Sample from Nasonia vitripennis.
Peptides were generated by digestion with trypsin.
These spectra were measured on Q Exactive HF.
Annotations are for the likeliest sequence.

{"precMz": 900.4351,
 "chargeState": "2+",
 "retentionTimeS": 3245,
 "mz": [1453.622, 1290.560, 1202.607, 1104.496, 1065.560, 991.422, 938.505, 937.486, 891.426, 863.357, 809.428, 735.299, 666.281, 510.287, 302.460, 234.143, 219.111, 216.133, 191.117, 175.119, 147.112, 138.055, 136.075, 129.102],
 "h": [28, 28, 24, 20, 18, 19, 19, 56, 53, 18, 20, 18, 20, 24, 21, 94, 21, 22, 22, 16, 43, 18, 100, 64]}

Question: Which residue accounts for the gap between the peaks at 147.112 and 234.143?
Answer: gap=87.031; residue=serine (S); residue mass=87.032

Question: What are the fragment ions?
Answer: [(147.112, "y1"), (234.143, "y2"), (510.287, "y4"), (809.428, "y7"), (937.486, "y9"), (1065.560, "y10"), (1202.607, "y11"), (219.111, "b2"), (735.299, "b6"), (863.357, "b7"), (991.422, "b9"), (1104.496, "b10"), (1290.560, "b12"), (1453.622, "b13"), (129.102, "y1-H2O"), (216.133, "y2-H2O"), (191.117, "a2"), (891.426, "precursor-H2O++"), (136.075, "imm. Y")]

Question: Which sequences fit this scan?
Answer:
* AFYSEHQGALGEYLSK (99%)